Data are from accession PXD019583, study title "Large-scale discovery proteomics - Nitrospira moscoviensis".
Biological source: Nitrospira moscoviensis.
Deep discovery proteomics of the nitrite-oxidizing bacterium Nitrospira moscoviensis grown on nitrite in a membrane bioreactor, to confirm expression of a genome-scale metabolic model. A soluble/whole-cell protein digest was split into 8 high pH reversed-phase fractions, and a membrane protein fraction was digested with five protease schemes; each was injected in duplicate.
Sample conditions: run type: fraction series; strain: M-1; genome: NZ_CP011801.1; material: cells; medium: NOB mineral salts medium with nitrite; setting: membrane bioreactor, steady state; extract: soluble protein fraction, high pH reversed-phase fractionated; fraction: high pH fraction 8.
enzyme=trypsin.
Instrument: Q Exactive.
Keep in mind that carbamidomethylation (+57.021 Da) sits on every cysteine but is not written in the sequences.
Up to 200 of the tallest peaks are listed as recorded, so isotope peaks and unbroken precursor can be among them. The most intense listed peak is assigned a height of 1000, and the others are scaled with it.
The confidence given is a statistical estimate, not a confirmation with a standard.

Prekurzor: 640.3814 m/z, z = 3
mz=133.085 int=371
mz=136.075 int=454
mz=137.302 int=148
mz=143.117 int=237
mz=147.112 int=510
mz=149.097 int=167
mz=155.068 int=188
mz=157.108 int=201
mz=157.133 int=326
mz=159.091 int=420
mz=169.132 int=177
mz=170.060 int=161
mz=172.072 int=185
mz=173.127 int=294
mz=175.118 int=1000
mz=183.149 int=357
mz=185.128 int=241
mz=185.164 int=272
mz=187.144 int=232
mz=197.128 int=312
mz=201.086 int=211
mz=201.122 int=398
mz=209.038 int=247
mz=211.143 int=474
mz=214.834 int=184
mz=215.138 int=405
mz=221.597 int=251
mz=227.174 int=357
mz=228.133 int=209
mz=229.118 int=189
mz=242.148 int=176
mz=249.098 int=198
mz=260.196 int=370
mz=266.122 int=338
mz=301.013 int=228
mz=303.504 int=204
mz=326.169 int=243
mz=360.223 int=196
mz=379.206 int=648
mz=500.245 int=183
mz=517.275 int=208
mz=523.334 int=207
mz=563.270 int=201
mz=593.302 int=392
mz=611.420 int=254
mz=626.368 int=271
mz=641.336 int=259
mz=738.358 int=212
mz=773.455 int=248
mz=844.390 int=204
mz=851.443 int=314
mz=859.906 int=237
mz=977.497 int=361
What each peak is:
* 147.112 = y1 +K
* 260.196 = y2 +L
* 266.122 = b2 +QH
* 379.206 = b3 +I
* 851.443 = b7
* 249.098 = b2-NH3
Interpretation: QHIPVEFLEQILLVLK
Confidence: 0.90
Mods: none | Calculated monoisotopic mass: 1918.1292 Da | Mass error: -3.5 ppm | Matched intensity: 16% | Bond coverage: 5 of 15 | Taxon: Nitrospira moscoviensis